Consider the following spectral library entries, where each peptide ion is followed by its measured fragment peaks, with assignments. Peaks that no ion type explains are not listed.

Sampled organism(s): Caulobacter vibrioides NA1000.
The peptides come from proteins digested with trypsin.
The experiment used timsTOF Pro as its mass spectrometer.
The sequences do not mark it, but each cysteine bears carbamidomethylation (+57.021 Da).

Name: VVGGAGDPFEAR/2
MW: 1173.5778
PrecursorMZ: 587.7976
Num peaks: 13
256.167 30 b3
460.208 34 y9(2+)
602.289 22 y5-NH3
619.319 999 y5
716.341 29 y6-H2O
717.325 31 y6-NH3
782.382 18 b9-H2O
791.370 339 y7
862.409 30 y8
919.428 152 y9
959.415 32 y10-NH3
976.446 652 y10
1075.513 96 y11
Certainty: 99%

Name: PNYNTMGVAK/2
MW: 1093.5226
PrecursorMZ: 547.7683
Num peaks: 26
212.100 104 b2
218.148 57 y2
317.217 25 y3
361.150 53 internal YNT-H2O
374.238 205 y4
375.165 62 b3
379.163 38 internal YNT
472.175 52 b4-NH3
489.212 51 b4
493.204 50 internal NYNT
505.276 103 y5
572.247 48 b5-H2O
573.232 58 b5-NH3
590.254 110 b5
606.325 260 y6
703.344 134 y7-NH3
720.369 276 y7
721.293 28 b6
778.321 103 b7
849.394 26 a8
860.358 38 b8-NH3
877.385 46 b8
883.431 385 y8
980.450 74 y9-NH3
997.478 411 y9
1094.530 999 precursor
Certainty: 99%

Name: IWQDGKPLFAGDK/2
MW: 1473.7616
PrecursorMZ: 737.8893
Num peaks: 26
244.091 36 internal QD
272.175 77 a2
300.171 134 b2
319.161 34 y3
390.201 31 y4
411.196 15 b3-NH3
428.225 29 b3
429.207 32 internal QDGK
429.242 21 y8-H2O(2+)
537.271 15 y5
543.251 19 b4
570.297 11 b10-NH3(2+)
579.299 72 y11-H2O(2+)
588.316 41 y11(2+)
672.835 42 y12-NH3(2+)
728.377 18 b6
729.376 77 precursor-NH3(2+)
747.401 235 y7
932.522 58 y9
1047.543 110 y10
1085.577 14 b9
1158.583 84 y11-NH3
1175.604 326 y11
1328.668 12 b12
1361.679 92 y12
1474.769 999 precursor
Certainty: 99%